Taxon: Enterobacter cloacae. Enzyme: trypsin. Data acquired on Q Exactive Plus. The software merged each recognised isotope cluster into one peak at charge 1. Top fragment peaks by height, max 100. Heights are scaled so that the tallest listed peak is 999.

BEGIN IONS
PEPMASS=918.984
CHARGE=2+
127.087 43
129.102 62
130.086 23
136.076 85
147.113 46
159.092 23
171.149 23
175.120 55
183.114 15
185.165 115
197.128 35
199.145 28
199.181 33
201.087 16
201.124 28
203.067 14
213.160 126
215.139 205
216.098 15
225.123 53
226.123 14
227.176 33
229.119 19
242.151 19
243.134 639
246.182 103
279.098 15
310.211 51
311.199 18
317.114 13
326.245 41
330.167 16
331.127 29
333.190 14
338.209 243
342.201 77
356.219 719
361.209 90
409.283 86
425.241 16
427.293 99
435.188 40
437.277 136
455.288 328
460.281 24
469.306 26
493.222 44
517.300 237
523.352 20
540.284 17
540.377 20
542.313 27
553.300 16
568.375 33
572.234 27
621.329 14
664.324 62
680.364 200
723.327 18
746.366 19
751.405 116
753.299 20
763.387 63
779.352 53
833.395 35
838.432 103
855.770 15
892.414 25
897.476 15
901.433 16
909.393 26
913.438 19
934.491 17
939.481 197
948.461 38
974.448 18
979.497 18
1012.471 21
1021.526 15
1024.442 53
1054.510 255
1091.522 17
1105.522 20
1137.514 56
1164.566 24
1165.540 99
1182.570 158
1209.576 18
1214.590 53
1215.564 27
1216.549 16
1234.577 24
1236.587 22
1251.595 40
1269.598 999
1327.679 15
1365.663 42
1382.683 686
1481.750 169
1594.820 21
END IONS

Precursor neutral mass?
Taking the proton mass 1.00728 off the m/z and then multiplying by 2 gives 1835.953 Da.

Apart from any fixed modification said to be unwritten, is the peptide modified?
No modifications to list.

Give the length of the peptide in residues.
Length: 17 residues.

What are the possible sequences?
ELLVISQDTSAYGVDVK, 99%

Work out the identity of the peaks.
* 147.11 = y1
* 246.18 = y2
* 361.21 = y3
* 460.28 = y4
* 517.30 = y5
* 680.36 = y6
* 751.41 = y7
* 838.43 = y8
* 939.48 = y9
* 1054.51 = y10
* 1182.57 = y11
* 1269.60 = y12
* 1382.68 = y13
* 1481.75 = y14
* 243.13 = b2
* 356.22 = b3
* 455.29 = b4
* 568.38 = b5
* 129.10 = y1-H2O
* 130.09 = y1-NH3
* 1164.57 = y11-H2O
* 1165.54 = y11-NH3
* 1251.60 = y12-H2O
* 1365.66 = y13-NH3
* 225.12 = b2-H2O
* 338.21 = b3-H2O
* 437.28 = b4-H2O
* 215.14 = a2
* 427.29 = a4
* 540.38 = a5
* 183.11 = int(IS-H2O)
* 185.17 = int(LV-CO)
* 199.18 = int(LL-CO)
* 201.12 = int(IS)
* 213.16 = int(LV)
* 216.10 = int(SQ)
* 227.18 = int(LL)
* 326.25 = int(LLV)
* 331.13 = int(SQD)
* 435.19 = int(YGVD)
* 136.08 = imm Y
* 226.12 = b2-H2O iso1

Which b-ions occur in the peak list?
b2, b3, b4 and b5.